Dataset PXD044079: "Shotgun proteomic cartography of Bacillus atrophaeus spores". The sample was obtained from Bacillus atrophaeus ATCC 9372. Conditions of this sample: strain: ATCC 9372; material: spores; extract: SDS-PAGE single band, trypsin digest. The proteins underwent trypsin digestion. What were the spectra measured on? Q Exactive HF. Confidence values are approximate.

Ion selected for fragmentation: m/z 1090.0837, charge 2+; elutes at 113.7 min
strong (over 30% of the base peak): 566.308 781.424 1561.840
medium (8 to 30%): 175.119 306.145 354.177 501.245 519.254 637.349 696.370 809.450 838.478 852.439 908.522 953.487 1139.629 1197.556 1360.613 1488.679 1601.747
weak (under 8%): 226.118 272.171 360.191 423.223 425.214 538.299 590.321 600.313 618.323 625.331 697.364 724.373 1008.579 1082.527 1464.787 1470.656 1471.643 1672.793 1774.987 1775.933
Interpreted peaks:
m/z 175.12: y1
m/z 272.17: y2
m/z 838.48: y8
m/z 1008.58: y10
m/z 1139.63: y11
m/z 1464.79: y14
m/z 1561.84: y15
m/z 781.42: y15++
m/z 306.15: b3
m/z 519.25: b6
m/z 618.32: b7
m/z 501.25: b6-H2O
m/z 600.31: b7-H2O
m/z 697.36: b8-H2O
m/z 423.22: int(VPPE)
Proposed sequence: SFAVGGVPPEVMGIGPVEAIPR
Chance of being right: 90%
Other possibilities: nothing close
Monoisotopic mass: 2178.1507 Da
Error: +1.0 ppm
Explained intensity: 52%
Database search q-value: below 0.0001
From protein: acetyl-CoA C-acyltransferase (BATR1942_14335, A0ABM5M0X5)
Neutral mass: 2178.153 Da
Residues whose order the peaks leave open: S1-A3, V4-G6, P9-V11, G13-I14, G15-I20